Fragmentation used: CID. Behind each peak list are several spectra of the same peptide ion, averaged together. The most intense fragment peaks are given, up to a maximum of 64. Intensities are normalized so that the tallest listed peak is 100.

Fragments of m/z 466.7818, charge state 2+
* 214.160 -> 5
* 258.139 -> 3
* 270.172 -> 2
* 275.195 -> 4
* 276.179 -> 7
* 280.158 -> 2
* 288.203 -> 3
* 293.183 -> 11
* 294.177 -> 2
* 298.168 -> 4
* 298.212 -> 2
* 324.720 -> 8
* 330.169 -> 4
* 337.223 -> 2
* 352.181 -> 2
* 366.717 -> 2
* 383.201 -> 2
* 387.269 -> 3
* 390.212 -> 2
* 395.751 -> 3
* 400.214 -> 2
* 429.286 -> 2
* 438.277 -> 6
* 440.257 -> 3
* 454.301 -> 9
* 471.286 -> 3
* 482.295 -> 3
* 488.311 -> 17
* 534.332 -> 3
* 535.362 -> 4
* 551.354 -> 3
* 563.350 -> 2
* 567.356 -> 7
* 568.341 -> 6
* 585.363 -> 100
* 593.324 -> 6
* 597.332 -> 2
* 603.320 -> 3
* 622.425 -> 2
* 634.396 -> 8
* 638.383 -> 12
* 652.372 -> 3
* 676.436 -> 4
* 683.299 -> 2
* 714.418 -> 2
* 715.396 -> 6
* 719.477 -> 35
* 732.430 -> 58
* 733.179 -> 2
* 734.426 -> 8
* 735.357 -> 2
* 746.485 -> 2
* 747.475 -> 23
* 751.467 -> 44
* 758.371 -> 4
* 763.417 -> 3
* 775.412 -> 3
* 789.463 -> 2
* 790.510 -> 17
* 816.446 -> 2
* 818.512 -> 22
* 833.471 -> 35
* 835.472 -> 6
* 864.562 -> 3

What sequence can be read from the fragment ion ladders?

Precursor m/z = 466.7818, charge = 2+, neutral mass = 931.549 Da.

y ions read from the C-terminal end; the starting point is water plus a proton (19.018):
y2 288.203: +269.185 = possibly L/I + R (order not shown)
y3 387.269: +99.066 = V
y4 488.311: +101.042 = T
y5 585.363: +97.052 = P
y6 732.430: +147.067 = F
y7 833.471: +101.041 = T
From the last y ion to the whole peptide (MH+): 99.09 = V

So far the sequence reads VTFPTV[269.185 Da], with masses in place of the unread parts.

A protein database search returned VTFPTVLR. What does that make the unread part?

- LR: calculated 269.185, observed 269.185
The whole peptide comes to 931.549 Da, against 931.549 measured.

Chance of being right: 0.99
Ions assigned:
y(2)	288.203
y(3)	387.269
y(4)	488.311
y(5)	585.363
y(5)++	293.183
y(6)	732.430
y(6)++	366.717
y(7)	833.471
y(4)-NH3	471.286
y(5)-H2O	567.356
y(5)-NH3	568.341
y(6)-H2O	714.418
y(6)-NH3	715.396
y(7)-NH3	816.446
b(3)-H2O	330.169
int(PTV-H2O)	280.158
int(PTV)	298.168